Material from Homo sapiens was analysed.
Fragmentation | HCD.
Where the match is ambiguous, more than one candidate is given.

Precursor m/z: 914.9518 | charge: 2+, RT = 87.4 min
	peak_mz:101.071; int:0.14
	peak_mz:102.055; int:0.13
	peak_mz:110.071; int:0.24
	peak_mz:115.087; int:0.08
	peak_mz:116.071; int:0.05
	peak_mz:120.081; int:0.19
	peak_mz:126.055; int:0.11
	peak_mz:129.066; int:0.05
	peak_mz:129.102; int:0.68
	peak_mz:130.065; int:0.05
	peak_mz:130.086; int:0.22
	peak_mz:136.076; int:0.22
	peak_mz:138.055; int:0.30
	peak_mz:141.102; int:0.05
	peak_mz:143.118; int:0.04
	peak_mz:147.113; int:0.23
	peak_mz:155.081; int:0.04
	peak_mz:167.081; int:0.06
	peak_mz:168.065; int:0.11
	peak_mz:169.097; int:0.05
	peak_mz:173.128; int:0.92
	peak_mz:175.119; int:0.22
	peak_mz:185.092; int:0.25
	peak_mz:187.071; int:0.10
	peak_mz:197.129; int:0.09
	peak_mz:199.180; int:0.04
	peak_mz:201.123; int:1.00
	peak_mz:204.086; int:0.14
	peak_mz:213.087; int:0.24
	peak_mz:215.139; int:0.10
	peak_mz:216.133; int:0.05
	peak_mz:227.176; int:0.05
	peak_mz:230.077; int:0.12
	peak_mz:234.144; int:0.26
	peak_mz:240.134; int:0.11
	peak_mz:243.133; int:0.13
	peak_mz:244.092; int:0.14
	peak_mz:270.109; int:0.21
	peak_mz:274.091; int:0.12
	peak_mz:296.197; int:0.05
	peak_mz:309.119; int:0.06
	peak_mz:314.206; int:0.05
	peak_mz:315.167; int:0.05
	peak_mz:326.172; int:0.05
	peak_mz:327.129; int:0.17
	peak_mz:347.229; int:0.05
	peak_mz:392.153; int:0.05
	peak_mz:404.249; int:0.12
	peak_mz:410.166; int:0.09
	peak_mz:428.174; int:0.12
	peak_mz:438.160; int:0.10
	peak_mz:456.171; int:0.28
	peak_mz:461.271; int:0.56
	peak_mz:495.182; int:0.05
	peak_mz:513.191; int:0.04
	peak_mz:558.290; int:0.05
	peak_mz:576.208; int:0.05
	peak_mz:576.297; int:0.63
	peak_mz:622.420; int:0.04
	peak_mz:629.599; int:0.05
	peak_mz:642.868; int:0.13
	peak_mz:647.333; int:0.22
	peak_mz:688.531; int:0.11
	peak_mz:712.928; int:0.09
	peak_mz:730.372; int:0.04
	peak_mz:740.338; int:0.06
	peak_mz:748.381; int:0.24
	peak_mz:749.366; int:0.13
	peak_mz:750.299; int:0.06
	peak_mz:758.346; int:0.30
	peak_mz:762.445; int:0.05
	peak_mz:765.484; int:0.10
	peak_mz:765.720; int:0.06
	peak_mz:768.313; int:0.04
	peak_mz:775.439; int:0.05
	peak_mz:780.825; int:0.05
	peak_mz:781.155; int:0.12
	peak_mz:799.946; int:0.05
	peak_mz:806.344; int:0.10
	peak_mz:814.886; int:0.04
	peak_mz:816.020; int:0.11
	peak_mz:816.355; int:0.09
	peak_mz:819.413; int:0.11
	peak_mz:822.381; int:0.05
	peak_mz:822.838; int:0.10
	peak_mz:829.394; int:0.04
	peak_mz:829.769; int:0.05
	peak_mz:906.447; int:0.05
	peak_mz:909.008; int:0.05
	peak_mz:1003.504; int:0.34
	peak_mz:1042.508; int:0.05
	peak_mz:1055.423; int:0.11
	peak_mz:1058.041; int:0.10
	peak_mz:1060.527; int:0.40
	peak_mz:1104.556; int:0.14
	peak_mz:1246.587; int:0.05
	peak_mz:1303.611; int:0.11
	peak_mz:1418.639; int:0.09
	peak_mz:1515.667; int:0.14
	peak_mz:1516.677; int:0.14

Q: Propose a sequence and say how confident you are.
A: SLLPDGGEGPSATAN(+0.98)GGLSK
Match confidence: 99%

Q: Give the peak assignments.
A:
m/z 147.113: y1
m/z 234.144: y2
m/z 347.229: y3
m/z 404.249: y4
m/z 461.271: y5
m/z 576.297: y6
m/z 647.333: y7
m/z 748.381: y8
m/z 819.413: y9
m/z 906.447: y10
m/z 1003.504: y11
m/z 1060.527: y12
m/z 1246.587: y14
m/z 1303.611: y15
m/z 1418.639: y16
m/z 758.346: y17^2
m/z 814.886: y18^2
m/z 201.123: b2
m/z 314.206: b3
m/z 129.102: y1-H2O
m/z 130.086: y1-NH3
m/z 216.133: y2-H2O
m/z 558.290: y6-H2O
m/z 730.372: y8-H2O
m/z 1042.508: y12-H2O
m/z 296.197: b3-H2O
m/z 173.128: a2
m/z 155.081: int. GP
m/z 167.081: int. PS-H2O
m/z 185.092: int. PS
m/z 187.071: int. GE
m/z 199.180: int. LL-CO
m/z 213.087: int. PD
m/z 227.176: int. LL
m/z 230.077: int. DGG
m/z 244.092: int. GGE
m/z 270.109: int. PDG
m/z 315.167: int. GGLS
m/z 326.172: int. LPD
m/z 327.129: int. PDGG
m/z 456.171: int. PDGGE
m/z 513.191: int. PDGGEG
m/z 102.055: Imm-E

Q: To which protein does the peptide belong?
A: P-selectin glycoprotein ligand 1 (SELPLG, Q14242), residues 367 to 386.

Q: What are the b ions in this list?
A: b2 and b3.

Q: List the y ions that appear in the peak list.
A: y1, y2, y3, y4, y5, y6, y7, y8, y9, y10, y11, y12, y14, y15, y16, y17 and y18.

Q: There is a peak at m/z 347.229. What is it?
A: The signal at m/z 347.229 corresponds to y3, namely the last 3 residues (LSK), charge 1+.